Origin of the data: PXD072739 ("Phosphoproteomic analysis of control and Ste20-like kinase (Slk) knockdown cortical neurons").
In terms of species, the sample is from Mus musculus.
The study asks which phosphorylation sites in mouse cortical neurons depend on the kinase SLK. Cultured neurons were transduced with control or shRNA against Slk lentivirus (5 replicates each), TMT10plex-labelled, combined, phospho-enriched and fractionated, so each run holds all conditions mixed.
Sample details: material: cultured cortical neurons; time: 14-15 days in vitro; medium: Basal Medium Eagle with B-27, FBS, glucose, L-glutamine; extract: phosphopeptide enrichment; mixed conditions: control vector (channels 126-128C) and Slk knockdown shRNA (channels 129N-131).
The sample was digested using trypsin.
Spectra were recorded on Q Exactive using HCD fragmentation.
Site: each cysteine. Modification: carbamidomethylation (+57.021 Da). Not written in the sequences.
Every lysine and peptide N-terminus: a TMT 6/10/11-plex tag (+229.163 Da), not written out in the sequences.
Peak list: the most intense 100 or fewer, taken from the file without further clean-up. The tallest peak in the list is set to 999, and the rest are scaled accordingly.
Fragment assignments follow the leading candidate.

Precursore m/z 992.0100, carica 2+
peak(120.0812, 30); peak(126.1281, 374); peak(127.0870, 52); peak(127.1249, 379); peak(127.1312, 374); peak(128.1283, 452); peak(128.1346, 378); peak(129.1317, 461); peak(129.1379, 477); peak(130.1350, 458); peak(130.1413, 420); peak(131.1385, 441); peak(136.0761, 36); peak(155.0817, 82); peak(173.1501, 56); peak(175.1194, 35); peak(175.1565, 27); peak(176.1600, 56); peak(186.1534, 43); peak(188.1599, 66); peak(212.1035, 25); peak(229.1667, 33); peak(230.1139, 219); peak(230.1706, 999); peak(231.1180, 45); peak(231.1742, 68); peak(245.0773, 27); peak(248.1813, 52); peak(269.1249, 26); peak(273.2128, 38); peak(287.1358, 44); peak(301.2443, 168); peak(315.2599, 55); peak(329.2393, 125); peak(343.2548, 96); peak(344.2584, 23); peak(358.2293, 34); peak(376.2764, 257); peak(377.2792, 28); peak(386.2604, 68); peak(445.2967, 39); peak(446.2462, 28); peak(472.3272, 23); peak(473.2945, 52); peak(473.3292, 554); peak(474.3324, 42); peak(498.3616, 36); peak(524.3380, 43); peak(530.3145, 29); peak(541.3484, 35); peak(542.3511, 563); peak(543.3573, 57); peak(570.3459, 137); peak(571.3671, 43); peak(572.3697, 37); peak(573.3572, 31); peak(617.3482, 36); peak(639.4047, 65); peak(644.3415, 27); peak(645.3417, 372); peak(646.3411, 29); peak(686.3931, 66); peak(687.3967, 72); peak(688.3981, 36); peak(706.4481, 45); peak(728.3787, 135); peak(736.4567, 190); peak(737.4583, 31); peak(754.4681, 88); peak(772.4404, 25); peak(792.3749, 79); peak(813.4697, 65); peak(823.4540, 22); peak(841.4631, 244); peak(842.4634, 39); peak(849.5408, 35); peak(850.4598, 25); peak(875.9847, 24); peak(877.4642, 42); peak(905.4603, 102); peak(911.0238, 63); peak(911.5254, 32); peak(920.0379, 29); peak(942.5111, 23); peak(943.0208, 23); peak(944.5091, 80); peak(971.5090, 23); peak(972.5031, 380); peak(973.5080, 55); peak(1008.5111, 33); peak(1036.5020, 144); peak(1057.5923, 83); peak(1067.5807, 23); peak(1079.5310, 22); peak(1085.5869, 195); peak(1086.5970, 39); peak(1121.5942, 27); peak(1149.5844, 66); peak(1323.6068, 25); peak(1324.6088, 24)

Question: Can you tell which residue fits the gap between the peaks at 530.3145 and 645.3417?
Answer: The gap is 115.0272, which matches aspartate (D), residue mass 115.0269.

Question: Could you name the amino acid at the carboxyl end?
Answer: Lysine (K).

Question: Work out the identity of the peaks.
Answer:
reporter	126.1281
reporter	127.1249
reporter	127.1312
reporter	128.1283
reporter	128.1346
reporter	129.1317
reporter	129.1379
reporter	130.1350
reporter	130.1413
reporter	131.1385
whole tag	230.1706
whole tag+i	231.1742
a1	301.2443
b1	329.2393
y1	376.2764
y1+i	377.2792
b2	386.2604
a3	445.2967
b3	473.2945
y2	473.3292
y2+i	474.3324
b4	530.3145
y3-H3PO4	542.3511
y3-H3PO4+i	543.3573
a5	617.3482
y4-H3PO4	639.4047
b5	645.3417
b5+i	646.3411
b6-CH4SO	728.3787
y5-H3PO4	736.4567
y5-H3PO4+i	737.4583
b6	792.3749
b7-CH4SO	841.4631
b7-CH4SO+i	842.4634
y6-H3PO4	849.5408
a7	877.4642
b7	905.4603
b8-CH4SO	972.5031
b8-CH4SO+i	973.5080
a8	1008.5111
b8	1036.5020
b9-CH4SO	1085.5869
b9-CH4SO+i	1086.5970
a9	1121.5942
b9	1149.5844

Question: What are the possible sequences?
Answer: VGSGDM[+15.9949]LMLPPS[+79.9663]PK
Match probability: 0.99
Not ruled out: none close

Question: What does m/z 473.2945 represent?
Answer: The peak at m/z 473.2945 belongs to b3, i.e. the first 3 residues (VGS), charge 1+.

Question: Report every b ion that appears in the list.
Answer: b1, b2, b3, b4, b5, b6, b7, b8 and b9.

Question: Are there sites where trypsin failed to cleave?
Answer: No, none.